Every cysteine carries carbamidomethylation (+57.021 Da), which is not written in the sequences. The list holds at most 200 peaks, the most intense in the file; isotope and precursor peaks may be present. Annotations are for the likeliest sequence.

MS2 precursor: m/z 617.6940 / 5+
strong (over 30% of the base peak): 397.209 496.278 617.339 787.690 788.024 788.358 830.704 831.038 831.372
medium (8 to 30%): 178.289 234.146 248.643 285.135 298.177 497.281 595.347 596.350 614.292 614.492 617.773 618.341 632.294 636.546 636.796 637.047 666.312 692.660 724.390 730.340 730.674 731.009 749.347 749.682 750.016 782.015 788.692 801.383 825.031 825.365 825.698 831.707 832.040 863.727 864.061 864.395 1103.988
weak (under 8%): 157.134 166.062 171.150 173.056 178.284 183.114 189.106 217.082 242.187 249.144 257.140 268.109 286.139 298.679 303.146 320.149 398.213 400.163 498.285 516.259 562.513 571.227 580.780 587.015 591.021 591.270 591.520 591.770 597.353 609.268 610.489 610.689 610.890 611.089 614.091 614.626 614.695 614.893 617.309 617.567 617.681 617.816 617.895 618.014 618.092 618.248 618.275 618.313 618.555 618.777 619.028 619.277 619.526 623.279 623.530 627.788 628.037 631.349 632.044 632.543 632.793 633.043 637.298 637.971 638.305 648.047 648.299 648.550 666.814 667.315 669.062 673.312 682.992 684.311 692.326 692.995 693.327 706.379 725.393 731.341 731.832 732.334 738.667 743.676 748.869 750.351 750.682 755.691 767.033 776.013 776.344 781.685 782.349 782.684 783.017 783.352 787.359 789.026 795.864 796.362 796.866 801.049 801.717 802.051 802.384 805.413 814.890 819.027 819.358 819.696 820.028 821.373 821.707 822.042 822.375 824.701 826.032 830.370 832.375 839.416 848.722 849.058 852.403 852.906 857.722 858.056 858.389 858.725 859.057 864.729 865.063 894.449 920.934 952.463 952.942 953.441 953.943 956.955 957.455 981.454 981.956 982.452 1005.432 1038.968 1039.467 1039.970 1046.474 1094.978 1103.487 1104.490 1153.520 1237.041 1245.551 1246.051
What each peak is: 831.038: b22+++ iso1, 831.372: b22+++ iso2, 830.704: b22+++, 496.278: y4+, 788.024: b21+++ iso1, 397.209: y3+, 788.358: b21+++ iso2, 787.690: b21+++, 831.707: b22+++ iso3, 595.347: y5+, 749.347: b20+++, 788.692: b21+++ iso3, 285.135: b2+, 724.390: y6+, 497.281: y4+ iso1, 749.682: b20+++ iso1, 750.016: b20+++ iso2, 234.146: y2+, 864.061: b23+++ iso1, 863.727: b23+++, 730.340: b19+++, 730.674: b19+++ iso1, 731.009: b19+++ iso2, 864.395: b23+++ iso2, 596.350: y5+ iso1, 298.177: y5++, 614.292: b16+++, 666.312: b12++, 248.643: y4++, 692.660: b18+++ iso1, 801.383: y21+++ iso1, 666.814: b12++ iso1, 398.213: y3+ iso1, 692.326: b18+++, 801.717: y21+++ iso2, 750.351: b20+++ iso3, 692.995: b18+++ iso2, 864.729: b23+++ iso3, 802.051: y21+++ iso3, 614.091: p-H2O^5, 693.327: b18+++ iso3, 731.341: b19+++ iso3, 637.971: b17+++, 725.393: y6+ iso1, 801.049: y21+++, 614.626: b16+++ iso1, 706.379: y6-H2O+, 286.139: b2+ iso1, 638.305: b17+++ iso1, 732.334: b13++ iso1, 731.832: b13++, 684.311: b6+, 667.315: b12++ iso2, 852.403: b15++, 1245.551: b22++, 298.679: y5++ iso1, 1246.051: b22++ iso1, 894.449: b8+, 516.259: b9++, 852.906: b15++ iso1, 571.227: b5+, 257.140: a2+, 400.163: b3+, 795.864: b14++, 839.416: y7+, 580.780: b10++, 249.144: y4++ iso1, 597.353: y5+ iso2, 920.934: b16++, 796.362: b14++ iso1, 498.285: y4+ iso2, 1237.041: b22-NH3++, 173.056: int(N(deam)G), 796.866: b14++ iso2
Rank 1: FHN(deam)GNLPLHENGMQIHAYNGDEVVYSK
Confidence in the match: 0.95
Modified residues: deamidation on N3; Elemental formula: C136H198N38O43S; Precursor error: +4.5 ppm; Bonds covered: 21 of 26; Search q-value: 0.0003; Measured neutral mass: 3083.434 Da; Residues whose order the peaks leave open: F1-H2, G4-N5, P7-L8, N11-G12, S26-K27

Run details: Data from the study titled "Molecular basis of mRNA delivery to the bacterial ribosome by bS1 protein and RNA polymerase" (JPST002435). Source organism: Escherichia coli. Sample details: fraction: peptide SEC fraction 8. Enzyme: trypsin. Spectra were recorded on Orbitrap Fusion Lumos using HCD fragmentation.